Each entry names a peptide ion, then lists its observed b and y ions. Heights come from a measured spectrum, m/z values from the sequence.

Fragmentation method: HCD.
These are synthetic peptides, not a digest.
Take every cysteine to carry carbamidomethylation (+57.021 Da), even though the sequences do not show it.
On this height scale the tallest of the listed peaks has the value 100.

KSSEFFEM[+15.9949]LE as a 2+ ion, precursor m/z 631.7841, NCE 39
m=148.060 i=100 <y(1)> / m=216.134 i=10 <b(2)> / m=261.145 i=61 <y(2)> / m=303.166 i=5 <b(3)> / m=363.676 i=2 <b(6)^2> / m=408.180 i=9 <y(3)> / m=428.198 i=3 <b(7)^2> / m=432.209 i=20 <b(4)> /
m=579.277 i=57 <b(5)> / m=726.346 i=48 <b(6)> / m=855.388 i=61 <b(7)> / m=1002.424 i=12 <b(8)>

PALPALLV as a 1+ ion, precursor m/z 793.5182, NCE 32
m=169.097 i=41 <b(2)> / m=231.170 i=3 <y(2)> / m=282.181 i=100 <b(3)> / m=344.254 i=5 <y(3)> / m=379.234 i=8 <b(4)> / m=450.271 i=37 <b(5)> / m=512.344 i=57 <y(5)> / m=563.355 i=44 <b(6)> /
m=625.428 i=8 <y(6)> / m=676.439 i=14 <b(7)>

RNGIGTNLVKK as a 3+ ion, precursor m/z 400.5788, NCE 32
m=147.113 i=15 <y(1)> / m=244.184 i=2 <y(4)^2> / m=271.151 i=11 <b(2)> / m=275.208 i=26 <y(2)> / m=328.173 i=100 <b(3)> / m=351.729 i=2 <y(6)^2> / m=374.276 i=20 <y(3)> / m=380.240 i=2 <y(7)^2> /
m=441.257 i=27 <b(4)> / m=487.360 i=14 <y(4)> / m=498.278 i=42 <b(5)> / m=527.312 i=2 <b(10)^2> / m=599.326 i=12 <b(6)> / m=601.403 i=15 <y(5)> / m=702.451 i=3 <y(6)> / m=713.369 i=21 <b(7)> /
m=759.472 i=11 <y(7)> / m=826.453 i=3 <b(8)> / m=925.521 i=2 <b(9)>

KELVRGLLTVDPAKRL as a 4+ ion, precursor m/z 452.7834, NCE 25
m=292.698 i=100 <y(5)^2> / m=350.211 i=3 <y(6)^2> / m=416.298 i=3 <y(3)> / m=455.298 i=3 <b(8)^2> / m=487.335 i=5 <y(4)> / m=505.821 i=9 <b(9)^2> / m=517.663 i=7 <y(14)^3> / m=555.356 i=5 <b(10)^2> /
m=560.677 i=22 <y(15)^3> / m=584.388 i=7 <y(5)> / m=612.869 i=48 <b(11)^2>